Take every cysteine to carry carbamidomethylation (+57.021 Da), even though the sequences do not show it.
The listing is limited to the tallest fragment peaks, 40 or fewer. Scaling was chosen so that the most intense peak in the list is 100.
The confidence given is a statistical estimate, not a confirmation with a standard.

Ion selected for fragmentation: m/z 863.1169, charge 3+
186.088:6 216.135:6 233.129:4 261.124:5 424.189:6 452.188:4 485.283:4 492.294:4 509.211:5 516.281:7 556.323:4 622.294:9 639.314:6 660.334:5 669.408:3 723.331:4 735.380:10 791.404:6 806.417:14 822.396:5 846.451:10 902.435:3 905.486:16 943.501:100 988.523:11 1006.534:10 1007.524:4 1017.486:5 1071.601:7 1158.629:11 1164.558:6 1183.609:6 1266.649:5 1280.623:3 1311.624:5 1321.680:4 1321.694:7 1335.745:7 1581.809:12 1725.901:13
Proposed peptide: DAGAHGLLAVTPYYSKPPQEGLFR (confidence 0.99)
Chemical formula: C119H179N31O34 | Calculated mass: 2586.3231 Da | Mass error: +2.2 ppm | Share of listed intensity explained: 74% | Protein match: 4-hydroxy-tetrahydrodipicolinate synthase (dapA2, A0ABY3YXS4) | Location: 103-126 | Species: Streptomyces rimosus | Measured neutral mass: 2586.329 Da | Order taken from the database: D1-H5, P12-Y13, P18-E20, G21-R24
Peak annotations: 216.135 = int SK; 233.129 = int PY-CO; 261.124 = int PY; 424.189 = int PYY; 452.188 = b5; 492.294 = y4; 509.211 = b6; 622.294 = b7; 639.314 = int PYYSK; 735.380 = b8; 791.404 = y13²⁺; 806.417 = b9; 846.451 = y7; 905.486 = b10; 943.501 = y8; 988.523 = b11-H2O; 1006.534 = b11; 1071.601 = y9; 1158.629 = y10; 1266.649 = b13; 1321.694 = y11; 1581.809 = y13

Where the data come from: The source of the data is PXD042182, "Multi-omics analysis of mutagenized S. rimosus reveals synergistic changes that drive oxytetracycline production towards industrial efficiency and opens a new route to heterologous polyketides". Sample: Streptomyces rimosus subsp. rimosus. Cleaved with trypsin. Acquired on Q Exactive HF. Charge deconvolution was applied to those fragments whose charge was readable.